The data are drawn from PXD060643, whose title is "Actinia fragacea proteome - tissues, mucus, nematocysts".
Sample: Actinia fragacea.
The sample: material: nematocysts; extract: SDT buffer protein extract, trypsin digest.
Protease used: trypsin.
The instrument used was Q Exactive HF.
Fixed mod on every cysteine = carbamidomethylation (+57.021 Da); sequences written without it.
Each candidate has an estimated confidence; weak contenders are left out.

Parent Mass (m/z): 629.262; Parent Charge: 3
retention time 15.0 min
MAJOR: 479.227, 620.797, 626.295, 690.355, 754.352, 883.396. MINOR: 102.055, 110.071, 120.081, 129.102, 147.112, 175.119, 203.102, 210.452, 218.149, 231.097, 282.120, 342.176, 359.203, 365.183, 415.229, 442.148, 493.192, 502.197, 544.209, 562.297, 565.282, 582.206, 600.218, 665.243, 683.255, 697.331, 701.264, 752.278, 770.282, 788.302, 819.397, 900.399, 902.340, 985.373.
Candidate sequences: {"GSHCGTTSNTEGAFNM(ox)AK": "90%"}
Molecular formula: C74H116N24O30S2 | Calculated monoisotopic mass: 1884.7731 Da | Cleavages seen: 14 of 17 | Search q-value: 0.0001 | Measured neutral mass: 1884.764 Da | Residues the ladder does not order: G1-H3, G5-T6
Matched peaks:
y1 +K 147.112
y2 +A 218.149
y3 +M(ox) 365.183
y4 +N 479.227
y5 +F 626.295
y6 +A 697.331
y7 +G 754.352
y8 +E 883.396
b3 +GSH 282.120
b4 +C 442.148
b6 +GT 600.218
b7 +T 701.264
b8 +S 788.302
b9 +N 902.340
b10^2 +T 502.197
y1-H2O 129.102
y4-CH4SO 415.229
y5-CH4SO 562.297
y7-CH4SO 690.355
y8-CH4SO 819.397
b6-H2O 582.206
b7-H2O 683.255
b8-H2O 770.282
b10-H2O 985.373
b10-H2O^2 493.192
int TT 203.102
int TE 231.097
imm. E 102.055
imm. H 110.071
imm. F 120.081